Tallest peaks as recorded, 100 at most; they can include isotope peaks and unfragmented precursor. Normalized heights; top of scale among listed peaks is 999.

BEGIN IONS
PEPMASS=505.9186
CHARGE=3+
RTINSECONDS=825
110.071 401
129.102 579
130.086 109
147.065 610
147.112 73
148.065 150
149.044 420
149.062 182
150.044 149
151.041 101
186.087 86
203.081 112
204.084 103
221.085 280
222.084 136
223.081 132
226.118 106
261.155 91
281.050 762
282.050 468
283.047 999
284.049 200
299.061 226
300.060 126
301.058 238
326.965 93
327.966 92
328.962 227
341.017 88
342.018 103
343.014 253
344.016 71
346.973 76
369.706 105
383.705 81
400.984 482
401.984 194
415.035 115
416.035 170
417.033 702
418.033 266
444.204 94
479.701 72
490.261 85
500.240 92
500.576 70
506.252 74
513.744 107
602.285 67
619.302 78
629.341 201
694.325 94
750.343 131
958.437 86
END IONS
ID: KANMLAHMETQNK
ID confidence: confident, 99%
Also possible: nothing close
Calculated monoisotopic mass: 1514.7334 Da
Mass error: +0.4 ppm
Matched intensity: 21%
Bond coverage: 8 of 12
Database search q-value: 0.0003
From protein: Periplasmic chaperone Spy (spy, Q8XDZ4)
Location: 113-125
Measured neutral mass: 1514.734 Da
Order taken from the database: A2-L5, T10-Q11
Peak identities: immonium H (110.071); y1-H2O (129.102); y1-NH3 (130.086); y1 (147.112); y2 (261.155); b7²⁺ (383.705); y7²⁺ (444.204); y4 (490.261); prec-NH3³⁺ (500.240); prec-NH3³⁺ M+1 (500.576); b9²⁺ (513.744); y5 (619.302); b6 (629.341); y12²⁺ (694.325); y6 (750.343); y8 (958.437)

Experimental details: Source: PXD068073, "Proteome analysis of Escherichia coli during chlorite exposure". Organism(s): Escherichia coli. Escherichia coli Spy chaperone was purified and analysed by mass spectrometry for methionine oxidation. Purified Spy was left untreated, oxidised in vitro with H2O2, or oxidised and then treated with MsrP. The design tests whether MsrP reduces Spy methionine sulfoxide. Digestion was done with trypsin. Instrument for these spectra: Orbitrap Astral.